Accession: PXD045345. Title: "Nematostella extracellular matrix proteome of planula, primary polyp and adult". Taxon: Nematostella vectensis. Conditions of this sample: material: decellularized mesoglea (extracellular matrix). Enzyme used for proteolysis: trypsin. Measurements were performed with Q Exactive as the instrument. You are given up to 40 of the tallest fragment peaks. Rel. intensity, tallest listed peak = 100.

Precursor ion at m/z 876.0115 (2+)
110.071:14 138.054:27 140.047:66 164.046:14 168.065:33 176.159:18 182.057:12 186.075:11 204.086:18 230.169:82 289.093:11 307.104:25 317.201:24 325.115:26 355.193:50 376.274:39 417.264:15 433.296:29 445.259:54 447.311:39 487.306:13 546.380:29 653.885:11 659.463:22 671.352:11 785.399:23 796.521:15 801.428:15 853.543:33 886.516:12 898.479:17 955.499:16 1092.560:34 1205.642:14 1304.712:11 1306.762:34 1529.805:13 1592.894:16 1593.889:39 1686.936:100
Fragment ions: 230.169 = whole tag, 445.259 = b2, 447.311 = y2, 376.274 = y1, 1092.560 = b8, 1306.762 = y10, 853.543 = y6, 546.380 = y3, 317.201 = b1, 785.399 = b5, 659.463 = y4, 898.479 = b6, 955.499 = b7, 796.521 = y5, 417.264 = a2, 110.071 = imm(H), 1205.642 = b9, 671.352 = b4, 653.885 = y10^2, 1304.712 = b10
Suggested sequence: [TMT6plex]-SQPENIGHLVAK[TMT6plex]
Confidence: 99%
Modifications: a TMT 6/10/11-plex tag on the N-terminus and a TMT 6/10/11-plex tag on K12 | Precursor error: -3.3 ppm | Explained intensity: 49% | Protein: Talin (NEMVEDRAFT_v1g159935, A7RL15) | Taxon: Nematostella vectensis | Observed mass: 1750.008 Da | Order taken from the database: P3-E4